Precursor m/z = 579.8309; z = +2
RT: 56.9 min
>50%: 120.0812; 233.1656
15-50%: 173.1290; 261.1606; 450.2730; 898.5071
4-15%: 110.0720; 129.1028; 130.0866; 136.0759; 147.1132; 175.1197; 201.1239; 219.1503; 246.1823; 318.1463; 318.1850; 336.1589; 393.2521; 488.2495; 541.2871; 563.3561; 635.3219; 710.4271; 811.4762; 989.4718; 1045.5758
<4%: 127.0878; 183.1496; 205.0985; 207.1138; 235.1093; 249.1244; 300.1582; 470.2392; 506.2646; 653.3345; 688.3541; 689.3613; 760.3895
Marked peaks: 120.0812 immonium F, 129.1028 y1-H2O, 130.0866 y1-NH3, 147.1132 y1, 205.0985 int. GF, 207.1138 int. FS-CO, 233.1656 a2, 235.1093 int. FS, 246.1823 y2, 249.1244 int. TF, 261.1606 b2, 318.1463 int. FST-H2O, 318.1850 int. FIG, 336.1589 int. FST, 393.2521 y3, 450.2730 y4, 563.3561 y5, 710.4271 y6, 811.4762 y7, 898.5071 y8, 1045.5758 y9
Rank 1: IFSTFIGFVK
P(correct): 0.99
Intensity explained: 76%
Source protein: GST N-terminal domain-containing protein (LOC123164852, A0A3B6TNN8)
Position in protein: 153-162
Observed mass: 1157.647 Da
Stretches of unproven order: none

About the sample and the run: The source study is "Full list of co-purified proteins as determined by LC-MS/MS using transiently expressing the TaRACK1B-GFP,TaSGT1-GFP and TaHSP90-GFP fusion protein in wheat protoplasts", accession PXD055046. Species: Triticum aestivum. Sample conditions: material: protoplasts; genotype: transient expression of TaSGT1-GFP; treatment: bait TaSGT1-GFP; time: 16 h after transfection; extract: immunoprecipitation eluate. Proteins were proteolysed with trypsin. Fragmentation was carried out by HCD.